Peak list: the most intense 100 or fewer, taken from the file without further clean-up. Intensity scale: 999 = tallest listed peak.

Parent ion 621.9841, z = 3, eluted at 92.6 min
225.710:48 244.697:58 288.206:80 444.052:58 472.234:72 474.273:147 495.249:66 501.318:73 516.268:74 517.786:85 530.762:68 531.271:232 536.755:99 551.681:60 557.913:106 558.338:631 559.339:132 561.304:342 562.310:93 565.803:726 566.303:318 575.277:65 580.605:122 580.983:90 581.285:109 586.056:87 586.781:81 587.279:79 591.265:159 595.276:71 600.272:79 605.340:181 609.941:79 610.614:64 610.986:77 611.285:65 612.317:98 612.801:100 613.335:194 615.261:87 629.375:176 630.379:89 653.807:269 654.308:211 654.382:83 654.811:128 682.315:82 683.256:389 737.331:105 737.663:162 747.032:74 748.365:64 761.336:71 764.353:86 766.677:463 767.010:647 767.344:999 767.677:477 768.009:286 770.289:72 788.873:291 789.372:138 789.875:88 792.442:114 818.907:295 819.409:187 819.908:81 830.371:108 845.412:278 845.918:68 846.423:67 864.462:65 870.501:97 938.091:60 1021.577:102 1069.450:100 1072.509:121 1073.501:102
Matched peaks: y(2) +IR = 288.21 | y(4) +NV = 501.32 | y(5) +G = 558.34 | y(6) +A = 629.38 | y(7) +Y = 792.44 | y(9)^2 +IE = 517.79 | y(15)^2 = 818.91 | b(6) = 600.27 | b(8) +MV = 830.37 | b(10) +IE = 1072.51 | y(5)+i = 559.34 | y(6)+i = 630.38 | y(15)^2+i = 819.41 | y(15)^2+2i = 819.91
Possible peptides: {"NIDAGEMVIEYAGNVIR": "high"}
Modifications: none | Molecular formula: C80H130N22O27S | Mass error: +5.8 ppm | Intensity explained: 18% | Cleavages seen: 8 of 16 | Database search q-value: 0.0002 | Species: Mus musculus | Order taken from the database: N1-I2, D3-E6, M7-V8, I9-E10, N14-V15, I16-R17

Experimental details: Sample origin: Mus musculus. Sample conditions: strain: mouse embryonic stem cells; material: nuclear extract; treatment: DSSO cross-linking; extract: anti-ARID1A immunoprecipitation, high-pH reversed-phase fractionated. Cleavage enzyme: trypsin. Instrument: Orbitrap Fusion Lumos (fragmentation by CID).